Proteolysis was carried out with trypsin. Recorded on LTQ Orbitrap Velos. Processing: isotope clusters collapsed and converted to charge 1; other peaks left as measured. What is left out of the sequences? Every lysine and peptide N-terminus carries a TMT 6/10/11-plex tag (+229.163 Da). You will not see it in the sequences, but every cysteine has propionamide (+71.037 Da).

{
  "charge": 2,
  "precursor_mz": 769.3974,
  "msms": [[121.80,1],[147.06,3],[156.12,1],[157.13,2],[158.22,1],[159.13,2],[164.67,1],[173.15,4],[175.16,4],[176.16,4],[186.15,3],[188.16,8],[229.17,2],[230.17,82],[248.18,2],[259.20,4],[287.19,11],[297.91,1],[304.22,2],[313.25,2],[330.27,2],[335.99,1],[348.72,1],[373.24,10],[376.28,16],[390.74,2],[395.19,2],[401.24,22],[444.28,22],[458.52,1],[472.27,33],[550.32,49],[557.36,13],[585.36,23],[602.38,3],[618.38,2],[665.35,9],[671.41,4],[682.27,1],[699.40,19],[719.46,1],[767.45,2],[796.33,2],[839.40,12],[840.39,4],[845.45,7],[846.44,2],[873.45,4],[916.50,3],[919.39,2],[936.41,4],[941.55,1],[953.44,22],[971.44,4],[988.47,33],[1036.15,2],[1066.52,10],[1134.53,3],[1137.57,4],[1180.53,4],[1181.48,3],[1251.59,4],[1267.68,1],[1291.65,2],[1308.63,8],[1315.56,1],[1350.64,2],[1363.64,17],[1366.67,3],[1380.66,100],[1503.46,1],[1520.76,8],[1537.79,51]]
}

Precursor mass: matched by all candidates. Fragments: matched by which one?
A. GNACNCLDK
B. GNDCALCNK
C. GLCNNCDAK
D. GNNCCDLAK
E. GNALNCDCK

E = GNALNCDCK. Matches among the b and y ions: 7 for A, 5 for B, 3 for C, 5 for D and 14 for E.

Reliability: 99%
Assignments: whole tag (230.17) | a_1 (259.20) | b_1 (287.19) | a_2 (373.24) | y_1 (376.28) | b_2 (401.24) | a_3 (444.28) | b_3 (472.27) | y_2 (550.32) | a_4 (557.36) | b_4 (585.36) | y_3 (665.35) | a_5 (671.41) | b_5 (699.40) | y_4 (839.40) | a_6 (845.45) | b_6 (873.45) | y_5-NH3 (936.41) | y_5 (953.44) | b_7 (988.47) | y_6 (1066.52) | y_7 (1137.57) | p (1537.79)